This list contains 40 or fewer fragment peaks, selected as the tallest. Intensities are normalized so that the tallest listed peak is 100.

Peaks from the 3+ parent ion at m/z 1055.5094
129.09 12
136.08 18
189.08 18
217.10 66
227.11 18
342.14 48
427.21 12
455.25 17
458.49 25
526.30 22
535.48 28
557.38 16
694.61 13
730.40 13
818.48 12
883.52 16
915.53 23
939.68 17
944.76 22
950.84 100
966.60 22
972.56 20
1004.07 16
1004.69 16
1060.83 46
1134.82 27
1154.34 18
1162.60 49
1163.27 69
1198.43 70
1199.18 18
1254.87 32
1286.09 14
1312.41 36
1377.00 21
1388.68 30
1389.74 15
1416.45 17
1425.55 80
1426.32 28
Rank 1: SEVPEDLAGFIELFQTPSHTKESMTNEK
Posterior probability: 90%
Formula: C138H214N34O49S; Calculated mass: 3163.5020 Da; Cleavages seen: 12 of 27; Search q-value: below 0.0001; Organism: Homo sapiens; Precursor neutral mass: 3163.506 Da; Order not fixed by the main ion series: S1-E2, G9-F10, L13-T16, P17-T20, K21-K28
What each peak is: 966.60 (y8), 1388.68 (y12), 939.68 (y16++), 1004.07 (y17++ +E), 1060.83 (y18++ +I), 1162.60 (y20++ +GF), 1198.43 (y21++ +A), 1254.87 (y22++ +L), 1312.41 (y23++ +D), 1377.00 (y24++ +E), 1425.55 (y25++ +P), 950.84 (y25+++), 217.10 (b2 +SE), 129.09 (y1-H2O), 1416.45 (y25-H2O++), 189.08 (a2), 1389.74 (y12 iso1)

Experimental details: Origin (species): Homo sapiens. Recorded for this sample: strain: HEK293T; material: cells; extract: GFP-Trap immunoprecipitate, on-bead tryptic digest. Enzyme: trypsin. MS instrument: Orbitrap Fusion | fragmentation: HCD. Expect fragment mass errors of up to 0.5 m/z.